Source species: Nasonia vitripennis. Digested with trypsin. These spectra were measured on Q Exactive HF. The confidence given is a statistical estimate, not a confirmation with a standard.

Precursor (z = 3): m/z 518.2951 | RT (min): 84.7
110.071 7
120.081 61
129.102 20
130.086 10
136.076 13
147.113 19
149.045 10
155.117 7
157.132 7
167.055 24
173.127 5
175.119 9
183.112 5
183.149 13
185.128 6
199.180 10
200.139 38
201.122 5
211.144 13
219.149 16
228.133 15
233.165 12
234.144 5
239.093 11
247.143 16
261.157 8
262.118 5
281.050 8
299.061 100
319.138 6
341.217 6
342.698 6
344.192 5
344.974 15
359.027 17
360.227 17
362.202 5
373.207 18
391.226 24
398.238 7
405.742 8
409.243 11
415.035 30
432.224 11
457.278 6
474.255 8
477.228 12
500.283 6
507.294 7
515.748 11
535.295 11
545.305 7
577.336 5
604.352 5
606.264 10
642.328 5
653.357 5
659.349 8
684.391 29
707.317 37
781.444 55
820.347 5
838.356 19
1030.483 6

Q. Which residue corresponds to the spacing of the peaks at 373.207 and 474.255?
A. Gap of 101.048 observed, consistent with residue mass 101.048 for threonine (T).

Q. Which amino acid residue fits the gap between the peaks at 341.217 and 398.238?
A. The peaks are 57.021 apart, matching glycine (G) with residue mass 57.021.

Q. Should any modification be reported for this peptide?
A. No, none.

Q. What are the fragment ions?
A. Imm-F at 120.08, y1-H2O at 129.10, y1-NH3 at 130.09, y1 at 147.11, a2 at 200.14, b2 at 228.13, internal GFN at 319.14, b3 at 341.22, y6(2+) at 342.70, y3 at 373.21, y7(2+) at 391.23, b4 at 398.24, internal PPLT at 409.24, internal LGFN at 432.22, y4 at 474.26, b5 at 545.31, b6-NH3 at 642.33, b6 at 659.35, y6 at 684.39, y7 at 781.44

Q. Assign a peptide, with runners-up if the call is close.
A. NILGFNIPPLTPEK (confidence 99%)